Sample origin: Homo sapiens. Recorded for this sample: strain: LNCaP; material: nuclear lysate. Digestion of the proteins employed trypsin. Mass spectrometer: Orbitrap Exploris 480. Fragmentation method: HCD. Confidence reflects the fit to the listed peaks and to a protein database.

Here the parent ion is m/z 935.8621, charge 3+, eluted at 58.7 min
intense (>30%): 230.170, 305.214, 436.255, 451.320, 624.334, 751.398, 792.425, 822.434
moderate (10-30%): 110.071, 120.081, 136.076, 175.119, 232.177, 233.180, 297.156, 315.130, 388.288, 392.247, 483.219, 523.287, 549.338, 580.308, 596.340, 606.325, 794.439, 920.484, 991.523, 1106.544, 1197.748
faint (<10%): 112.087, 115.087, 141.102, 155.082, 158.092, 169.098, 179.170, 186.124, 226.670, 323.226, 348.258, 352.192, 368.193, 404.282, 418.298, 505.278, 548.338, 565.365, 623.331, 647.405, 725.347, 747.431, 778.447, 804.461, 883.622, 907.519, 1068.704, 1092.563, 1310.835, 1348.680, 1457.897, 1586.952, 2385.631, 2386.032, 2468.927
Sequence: [TMTpro]-SMTPAQADLEFLENAK[TMTpro]K[TMTpro]
How sure: high
Runners-up: none
Modified residues: a TMTpro tag on the N-terminus, a TMTpro tag on K16 and a TMTpro tag on K17
Formula: C106[13C]21H208N24[15N]6O37S
Error: +2.9 ppm
Intensity explained: 47%
Cleavages seen: 14 of 16
Measured neutral mass: 2804.564 Da
Residues whose order the peaks leave open: P4-A5, N14-A15
Identified fragments:
mz,ion
120.081,imm(F)
297.156,PAQ internal
305.214,intact tag
315.130,QAD internal
368.193,PAQA internal
392.247,b1
451.320,y1
483.219,PAQAD internal
505.278,b2-H2O
523.287,b2
596.340,a3
606.325,b3-H2O
624.334,b3
647.405,y6-NH3++
747.431,ENAK[TMTpro] internal
792.425,b5
883.622,y2
920.484,b6
991.523,b7
1068.704,y4
1106.544,b8
1197.748,y5
1310.835,y6
1348.680,b10
1457.897,y7
1586.952,y8